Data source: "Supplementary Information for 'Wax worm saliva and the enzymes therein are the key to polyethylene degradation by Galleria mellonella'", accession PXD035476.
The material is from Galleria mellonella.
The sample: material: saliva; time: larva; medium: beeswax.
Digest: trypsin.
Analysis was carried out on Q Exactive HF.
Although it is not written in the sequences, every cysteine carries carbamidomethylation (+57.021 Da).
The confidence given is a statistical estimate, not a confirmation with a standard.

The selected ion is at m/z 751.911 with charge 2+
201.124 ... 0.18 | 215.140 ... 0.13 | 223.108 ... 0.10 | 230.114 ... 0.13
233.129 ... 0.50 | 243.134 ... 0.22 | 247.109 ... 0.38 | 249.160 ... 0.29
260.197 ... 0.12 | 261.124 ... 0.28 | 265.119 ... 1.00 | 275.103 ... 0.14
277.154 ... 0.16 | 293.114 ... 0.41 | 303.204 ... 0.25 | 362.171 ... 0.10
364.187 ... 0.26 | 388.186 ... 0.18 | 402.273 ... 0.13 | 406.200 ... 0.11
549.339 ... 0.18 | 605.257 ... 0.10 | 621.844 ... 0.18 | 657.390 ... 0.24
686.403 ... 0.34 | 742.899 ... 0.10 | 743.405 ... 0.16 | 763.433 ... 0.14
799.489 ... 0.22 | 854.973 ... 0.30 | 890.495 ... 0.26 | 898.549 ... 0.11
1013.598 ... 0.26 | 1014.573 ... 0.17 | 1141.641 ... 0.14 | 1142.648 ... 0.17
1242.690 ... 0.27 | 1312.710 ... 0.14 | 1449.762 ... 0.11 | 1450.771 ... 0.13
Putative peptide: PYTQDVLHFVGVK
Posterior probability: 90%
Mods: none; Matched intensity: 40%; Cleavages seen: 9 of 12; Protein match: Arylphorin-like (LOC113516215, A0ABM3N0F0); Location: 448-460; Protein's organism: Galleria mellonella; Neutral mass: 1501.807 Da; Termini: one end was not made by the enzyme; Residues whose order the peaks leave open: P1-Y2, G11-K13
Fragment assignments:
233.13: a2+
261.12: b2+
303.20: y3+
362.17: b3+
402.27: y4+
549.34: y5+
605.26: b5+
621.84: y11++
686.40: y6+
742.90: precursor-H2O++
743.41: precursor-NH3++
799.49: y7+
898.55: y8+
1013.60: y9+
1141.64: y10+
1142.65: y10+ isotope
1242.69: y11+